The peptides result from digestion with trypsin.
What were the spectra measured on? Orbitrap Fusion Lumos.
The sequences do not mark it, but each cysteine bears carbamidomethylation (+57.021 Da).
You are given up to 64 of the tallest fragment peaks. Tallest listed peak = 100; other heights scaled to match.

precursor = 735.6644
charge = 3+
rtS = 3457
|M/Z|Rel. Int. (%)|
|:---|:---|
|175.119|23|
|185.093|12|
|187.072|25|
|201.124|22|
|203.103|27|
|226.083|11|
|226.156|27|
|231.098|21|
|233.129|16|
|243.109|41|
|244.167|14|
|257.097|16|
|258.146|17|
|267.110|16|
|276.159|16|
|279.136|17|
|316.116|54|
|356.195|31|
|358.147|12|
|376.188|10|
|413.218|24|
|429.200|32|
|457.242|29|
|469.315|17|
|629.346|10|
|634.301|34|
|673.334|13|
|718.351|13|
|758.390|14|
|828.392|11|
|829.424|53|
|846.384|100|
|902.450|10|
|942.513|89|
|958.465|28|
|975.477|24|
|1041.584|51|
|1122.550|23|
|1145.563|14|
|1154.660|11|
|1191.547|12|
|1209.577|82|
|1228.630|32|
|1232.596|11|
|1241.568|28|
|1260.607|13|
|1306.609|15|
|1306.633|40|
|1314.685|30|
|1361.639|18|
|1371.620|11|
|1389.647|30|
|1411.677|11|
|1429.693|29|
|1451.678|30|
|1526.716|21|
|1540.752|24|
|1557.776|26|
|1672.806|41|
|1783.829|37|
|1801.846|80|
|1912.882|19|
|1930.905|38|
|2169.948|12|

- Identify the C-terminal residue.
  Lysine, written K.

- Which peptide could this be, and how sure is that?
  - (+42.01)-MTEEDQDSLRPTSPYHEK, probability 0.99

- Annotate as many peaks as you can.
  y15 at 1801.85; y14 at 1672.81; y16 at 1930.91; y15-H2O at 1783.83; y11 at 1314.69; y8 at 958.47; y13 at 1557.78; y3 at 413.22; y13-NH3 at 1540.75; y16-H2O at 1912.88; y2-H2O at 258.15; y2 at 276.16; b2-H2O at 257.10; y5 at 673.33; y14-NH3^2 at 828.39
Apparently also in the isolation window: DAELVLAECPKPK (2+), giving b2 at 187.07; y2 at 244.17; b3 at 316.12; b4 at 429.20; y4 at 469.32; y5 at 629.35; y6 at 758.39; y7 at 829.42; y8 at 942.51; y9 at 1041.58; y10 at 1154.66